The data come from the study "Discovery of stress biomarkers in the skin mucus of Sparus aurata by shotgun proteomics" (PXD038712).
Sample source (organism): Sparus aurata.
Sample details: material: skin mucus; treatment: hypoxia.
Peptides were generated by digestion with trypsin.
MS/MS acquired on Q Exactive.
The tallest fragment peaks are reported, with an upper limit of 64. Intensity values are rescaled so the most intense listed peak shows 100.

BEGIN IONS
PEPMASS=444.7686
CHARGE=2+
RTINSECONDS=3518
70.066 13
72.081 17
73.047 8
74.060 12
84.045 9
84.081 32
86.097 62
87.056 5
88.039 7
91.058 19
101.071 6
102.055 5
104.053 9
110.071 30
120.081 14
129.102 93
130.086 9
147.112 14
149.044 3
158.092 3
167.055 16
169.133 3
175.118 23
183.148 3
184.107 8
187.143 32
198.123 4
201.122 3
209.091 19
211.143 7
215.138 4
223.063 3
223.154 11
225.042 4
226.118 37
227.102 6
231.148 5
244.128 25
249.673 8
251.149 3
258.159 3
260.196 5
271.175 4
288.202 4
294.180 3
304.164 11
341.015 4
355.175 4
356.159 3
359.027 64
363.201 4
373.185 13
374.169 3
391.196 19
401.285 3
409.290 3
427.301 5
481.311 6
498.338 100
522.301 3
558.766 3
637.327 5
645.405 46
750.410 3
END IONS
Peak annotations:
mz,ion
70.066,immonium P
84.081,immonium K-NH3
86.097,immonium L/I
88.039,a1+
120.081,immonium F
158.092,y1-NH3+
175.118,y1+
183.148,internal PL-CO
211.143,internal PL
226.118,b2-H2O+
227.102,b2-NH3+
244.128,b2+
249.673,y4++
271.175,y2-NH3+
288.202,y2+
363.201,a3+
373.185,b3-H2O+
374.169,b3-NH3+
391.196,b3+
401.285,y3+
481.311,y4-NH3+
498.338,y4+
645.405,y5+
Possible identities:
* DKFPLIR, 0.99
Modifications: none; Calculated mass: 887.5229 Da; Mass error: -0.3 ppm; Bond coverage: 5 of 6; Stretches of unproven order: D1-K2